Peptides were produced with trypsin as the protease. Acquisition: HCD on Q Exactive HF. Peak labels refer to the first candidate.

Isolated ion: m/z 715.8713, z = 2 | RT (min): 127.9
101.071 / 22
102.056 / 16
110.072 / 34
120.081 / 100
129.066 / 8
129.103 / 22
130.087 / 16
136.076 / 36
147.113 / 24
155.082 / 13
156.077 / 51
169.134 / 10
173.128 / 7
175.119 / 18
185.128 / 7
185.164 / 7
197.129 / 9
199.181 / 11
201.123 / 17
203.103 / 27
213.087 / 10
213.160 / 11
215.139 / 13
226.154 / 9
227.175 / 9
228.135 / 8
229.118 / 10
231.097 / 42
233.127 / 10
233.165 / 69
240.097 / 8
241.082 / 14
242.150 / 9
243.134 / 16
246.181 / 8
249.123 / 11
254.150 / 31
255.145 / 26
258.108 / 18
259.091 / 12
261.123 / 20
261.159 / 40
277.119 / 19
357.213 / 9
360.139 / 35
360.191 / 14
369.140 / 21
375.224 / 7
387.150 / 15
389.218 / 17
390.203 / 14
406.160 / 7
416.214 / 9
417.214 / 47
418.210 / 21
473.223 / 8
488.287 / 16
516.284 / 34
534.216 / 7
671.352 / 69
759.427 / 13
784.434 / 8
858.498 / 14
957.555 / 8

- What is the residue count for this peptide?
  It contains 12 residues.

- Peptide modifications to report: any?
  No reportable modification.

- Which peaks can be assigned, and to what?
  156.077,y1 +H
255.145,y2 +V
418.210,y3 +Y
671.352,y6 +PGV
784.434,y7 +I
261.159,b2 +LF
390.203,b3 +E
233.165,a2
254.150,int(PGV)
369.140,int(EEQ-H2O)
387.150,int(EEQ)
406.160,int(FEE)
417.214,int(PGVY)
516.284,int(PGVYV)
534.216,int(FEEQ)
101.071,imm. Q
102.056,imm. E
110.072,imm. H
120.081,imm. F
136.076,imm. Y

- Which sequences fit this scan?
  1) LFEEQIPGVYVH, probability 0.99

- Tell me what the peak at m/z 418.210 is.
  The peak at m/z 418.210 is assigned to y3, which represents the last 3 residues (YVH), charge 1+.